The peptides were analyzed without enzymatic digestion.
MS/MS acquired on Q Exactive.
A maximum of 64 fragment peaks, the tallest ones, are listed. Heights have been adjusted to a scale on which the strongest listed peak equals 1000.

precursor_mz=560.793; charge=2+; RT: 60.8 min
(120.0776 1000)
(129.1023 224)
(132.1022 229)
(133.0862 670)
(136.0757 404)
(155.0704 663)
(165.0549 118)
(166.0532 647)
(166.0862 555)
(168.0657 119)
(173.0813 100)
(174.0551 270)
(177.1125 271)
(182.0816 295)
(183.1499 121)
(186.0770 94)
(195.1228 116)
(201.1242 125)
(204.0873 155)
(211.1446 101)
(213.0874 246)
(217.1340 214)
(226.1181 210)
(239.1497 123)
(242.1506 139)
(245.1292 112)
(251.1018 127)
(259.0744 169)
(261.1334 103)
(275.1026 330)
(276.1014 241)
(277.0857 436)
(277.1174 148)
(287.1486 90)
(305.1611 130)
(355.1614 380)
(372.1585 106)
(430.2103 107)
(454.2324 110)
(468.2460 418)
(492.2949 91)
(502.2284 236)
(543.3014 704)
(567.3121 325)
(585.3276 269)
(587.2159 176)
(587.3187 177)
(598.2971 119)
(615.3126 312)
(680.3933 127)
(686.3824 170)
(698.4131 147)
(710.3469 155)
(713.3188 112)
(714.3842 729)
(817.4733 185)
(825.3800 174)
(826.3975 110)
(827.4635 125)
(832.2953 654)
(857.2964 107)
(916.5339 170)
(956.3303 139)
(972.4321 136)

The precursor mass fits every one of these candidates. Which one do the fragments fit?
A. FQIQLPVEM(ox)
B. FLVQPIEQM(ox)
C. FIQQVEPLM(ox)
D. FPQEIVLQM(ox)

D, i.e. FPQEIVLQM(ox).

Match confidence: 99%
Fragment matches: y1 = 166.05 | b2 = 245.13 | b4 = 502.23 | b5 = 615.31 | b6 = 714.38 | b7 = 827.46 | y2-H2O = 276.10 | y2-NH3 = 277.09 | a2 = 217.13 | a5 = 587.32 | a6 = 686.38